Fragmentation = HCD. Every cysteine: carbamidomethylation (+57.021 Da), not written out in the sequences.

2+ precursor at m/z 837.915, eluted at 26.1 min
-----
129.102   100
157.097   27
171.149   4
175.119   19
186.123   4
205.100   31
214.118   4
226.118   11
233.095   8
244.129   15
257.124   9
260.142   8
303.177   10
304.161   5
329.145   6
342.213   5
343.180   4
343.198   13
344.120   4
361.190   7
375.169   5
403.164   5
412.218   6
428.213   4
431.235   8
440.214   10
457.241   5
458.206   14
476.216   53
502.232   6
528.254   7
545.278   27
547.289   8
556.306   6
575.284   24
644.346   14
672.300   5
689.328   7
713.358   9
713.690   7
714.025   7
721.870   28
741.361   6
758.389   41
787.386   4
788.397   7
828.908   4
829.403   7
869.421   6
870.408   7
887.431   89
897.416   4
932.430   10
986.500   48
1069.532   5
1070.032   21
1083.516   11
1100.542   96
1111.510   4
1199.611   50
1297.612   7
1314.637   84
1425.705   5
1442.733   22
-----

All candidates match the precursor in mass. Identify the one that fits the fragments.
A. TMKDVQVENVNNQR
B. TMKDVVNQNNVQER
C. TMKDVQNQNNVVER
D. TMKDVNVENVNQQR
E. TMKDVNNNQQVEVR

D, i.e. TMKDVNVENVNQQR.

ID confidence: 0.99
What each peak is:
1100.542  y9
887.431  y7
1314.637  y11
476.216  b4
1199.611  y10
986.500  y8
758.389  y6
205.100  a2
721.870  y12++
545.278  y4
575.284  b5
1442.733  y12
175.119  y1
244.129  int. KD
458.206  b4-H2O
644.346  y5
343.198  int. KDV
1083.516  y9-NH3
303.177  y2
257.124  int. QQ
713.358  y12-NH3++
233.095  b2
547.289  a5
260.142  int. MK
431.235  y3
1297.612  y11-NH3
689.328  b6
788.397  b7
870.408  y7-NH3
829.403  precursor-NH3++
528.254  y4-NH3
361.190  b3
741.361  y6-NH3
329.145  int. DVN
869.421  y7-H2O
1425.705  y12-NH3
672.300  b6-NH3
375.169  int. MKD
457.241  int. KDVN
186.123  int. VN-CO
343.180  b3-H2O
428.213  int. DVNV
787.386  y13++
214.118  int. VN
828.908  precursor-H2O++